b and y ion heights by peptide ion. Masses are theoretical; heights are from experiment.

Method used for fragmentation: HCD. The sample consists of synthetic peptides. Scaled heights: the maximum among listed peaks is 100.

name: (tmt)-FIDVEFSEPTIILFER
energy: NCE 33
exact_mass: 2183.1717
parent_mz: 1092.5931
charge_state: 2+
mz: [175.119,304.162,377.239,451.230,490.323,564.314,605.350,677.398,704.418,833.461,980.529,988.583,1067.561,1196.604,1204.657,1351.726,1480.768,1579.837,1694.864]
intensity: [31,3,69,5,28,6,100,4,28,33,17,42,6,27,13,19,11,24,5]
ion: ["y1","y2","b1","y3","b2","y4","b3","y5","b4","b5","b6","y8","b7","b8","y10","y11","y12","y13","y14"]

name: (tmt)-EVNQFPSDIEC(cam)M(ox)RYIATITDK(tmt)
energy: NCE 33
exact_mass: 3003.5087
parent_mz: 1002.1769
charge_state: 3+
mz: [359.213,376.276,458.281,491.303,572.324,592.350,655.388,700.383,705.434,806.482,808.921,847.451,877.519,926.432,929.984,987.497,1079.540,1146.563,1153.074,1259.647,1315.127,1388.690]
intensity: [31,100,20,9,18,17,6,30,5,7,7,46,17,5,25,13,16,27,7,6,8,9]
ion: ["b1","y1","b2","y2","b3","y3","y9^2","b4","y4","y5","y11^2","b5","y6","b13^2","y13^2","y14^2","y16^2","b8","y17^2","b9","b20^2","b10"]

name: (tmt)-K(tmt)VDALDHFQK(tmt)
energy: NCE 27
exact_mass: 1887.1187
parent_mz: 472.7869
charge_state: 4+
mz: [252.671,294.218,326.205,343.752,376.276,394.734,401.265,413.248,436.784,452.248,462.271]
intensity: [5,7,15,6,100,29,97,60,42,5,9]
ion: ["y2^2","b1^2","y3^2","b2^2","y1","y4^2","b3^2","b7^3","b4^2","y5^2","b8^3"]

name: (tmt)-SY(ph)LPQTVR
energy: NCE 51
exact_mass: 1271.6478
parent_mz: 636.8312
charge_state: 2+
mz: [175.119,274.187,317.202,357.219,375.235,503.294,560.232,600.346,673.316,713.430,898.427]
intensity: [100,21,69,4,15,3,66,17,53,4,3]
ion: ["y1","y2","b1","y6^2","y3","y4","b2","y5","b3","y6","b5"]

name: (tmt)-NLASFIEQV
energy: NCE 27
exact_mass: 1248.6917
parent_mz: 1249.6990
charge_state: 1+
mz: [246.145,344.213,457.297,528.334,615.366,762.435,875.519,1004.561,1132.620]
intensity: [3,14,32,55,43,74,100,85,65]
ion: ["y2","b1","b2","b3","b4","b5","b6","b7","b8"]

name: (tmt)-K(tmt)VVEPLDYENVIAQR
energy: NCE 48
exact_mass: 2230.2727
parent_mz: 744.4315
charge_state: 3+
mz: [175.119,294.218,303.178,343.752,374.215,393.286,457.807,487.299,506.334,562.876,587.428,620.389,686.497,700.410,701.921,766.442,785.565,829.453,914.608,992.516,1107.543,1124.744,1220.627,1239.771,1317.680]
intensity: [67,100,13,90,23,60,57,21,32,12,59,72,27,23,3,4,17,8,15,26,7,2,3,5,5]
ion: ["y1","b1^2","y2","b2^2","y3","b3^2","b4^2","y4","b5^2","b6^2","b1","b7^2","b2","y6","b8^2","b9^2","b3","y7","b4","y8","y9","b6","y10","b7","y11"]

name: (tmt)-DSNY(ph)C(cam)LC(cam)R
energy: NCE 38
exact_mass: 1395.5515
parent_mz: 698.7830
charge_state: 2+
mz: [175.119,335.150,345.197,432.229,448.234,546.272,608.264,789.302,949.332,965.337,1052.369,1062.417]
intensity: [100,26,62,10,7,29,7,28,38,8,50,23]
ion: ["y1","y2","b1","b2","y3","b3","y4","b4","b5","y6","y7","b6"]

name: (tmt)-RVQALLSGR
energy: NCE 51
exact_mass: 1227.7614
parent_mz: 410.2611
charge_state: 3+
mz: [175.119,193.639,232.140,243.174,307.203,319.172,342.721,386.271,399.263,432.257,485.340,499.321,545.341,613.398,616.378,684.435,744.436]
intensity: [100,42,21,4,47,51,17,18,7,38,65,7,11,19,8,14,4]
ion: ["y1","b1^2","y2","b2^2","b3^2","y3","b4^2","b1","b5^2","y4","b2","b7^2","y5","b3","y6","b4","y7"]

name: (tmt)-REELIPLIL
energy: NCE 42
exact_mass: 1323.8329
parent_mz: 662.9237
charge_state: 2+
mz: [132.102,245.186,379.224,386.271,435.766,455.323,484.292,515.314,540.834,644.357,757.441,870.525,967.577,1080.661]
intensity: [3,14,35,6,55,2,100,4,23,29,37,37,5,14]
ion: ["y1","y2","b4^2","b1","b5^2","y4","b6^2","b2","b7^2","b3","b4","b5","b6","b7"]

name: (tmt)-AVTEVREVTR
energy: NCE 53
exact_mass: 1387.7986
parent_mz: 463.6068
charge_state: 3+
mz: [175.119,276.167,301.207,330.693,375.235,380.227,400.276,443.271,501.323,504.278,507.793,630.366,729.434]
intensity: [86,15,100,2,16,8,45,6,19,15,1,12,2]
ion: ["y1","y2","b1","y5^2","y3","y6^2","b2","b6^2","b3","y4","b7^2","b4","b5"]